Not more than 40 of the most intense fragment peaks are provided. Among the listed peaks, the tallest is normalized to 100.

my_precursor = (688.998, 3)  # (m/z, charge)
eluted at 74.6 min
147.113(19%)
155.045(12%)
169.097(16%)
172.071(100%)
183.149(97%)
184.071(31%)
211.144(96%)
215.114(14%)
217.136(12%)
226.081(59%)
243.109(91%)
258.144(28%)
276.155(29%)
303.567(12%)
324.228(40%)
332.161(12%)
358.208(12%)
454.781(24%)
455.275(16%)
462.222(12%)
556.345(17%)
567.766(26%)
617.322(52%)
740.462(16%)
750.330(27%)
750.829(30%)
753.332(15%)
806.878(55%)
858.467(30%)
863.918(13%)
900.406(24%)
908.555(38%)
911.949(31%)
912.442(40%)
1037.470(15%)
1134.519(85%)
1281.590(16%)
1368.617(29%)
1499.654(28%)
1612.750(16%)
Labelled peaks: y1+ +K (147.113), y2+ +E (276.155), y4+ +AD (462.222), y6+ +YQ (753.332), y7+ +F (900.406), y8+ +H (1037.470), y9+ +P (1134.519), y9++ (567.766), y10+ +F (1281.590), y11+ +S (1368.617), y12+ +M (1499.654), y12++ (750.330), y13+ +I (1612.750), y13++ (806.878), y15++ +PI (911.949), b2+ +NG (172.071), b3+ +A (243.109), y2-H2O+ (258.144), b2-NH3+ (155.045), b3-NH3+ (226.081), a3+ (215.114), int AP (169.097), int PI-CO (183.149), int PI (211.144), int PII (324.228), int IMS (332.161), y12++ isotope (750.829)
Top candidate: NGAPIIMSFPHFYQADEK
Posterior probability: 99%
Molecular formula: C95H137N23O27S
Calculated mass: 2063.9775 Da
Matched intensity: 77%
Organism: Bos taurus
Neutral mass: 2063.972 Da
Likely also present: KWLISTELGQPAAIVVNPK, charge 3, m/z 688.73; its peaks: y3+ (358.208), y5+ (556.345), y7+ (740.462), b7+ (858.467), y9+ (908.555)

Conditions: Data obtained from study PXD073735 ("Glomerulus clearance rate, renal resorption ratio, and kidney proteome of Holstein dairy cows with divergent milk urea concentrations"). The sample was sourced from Bos taurus. Recorded for this sample: strain: German Holstein; material: kidney cortex and medulla; medium: total mixed ration, 15% crude protein. The digest was prepared with trypsin. Acquired on Q Exactive HF.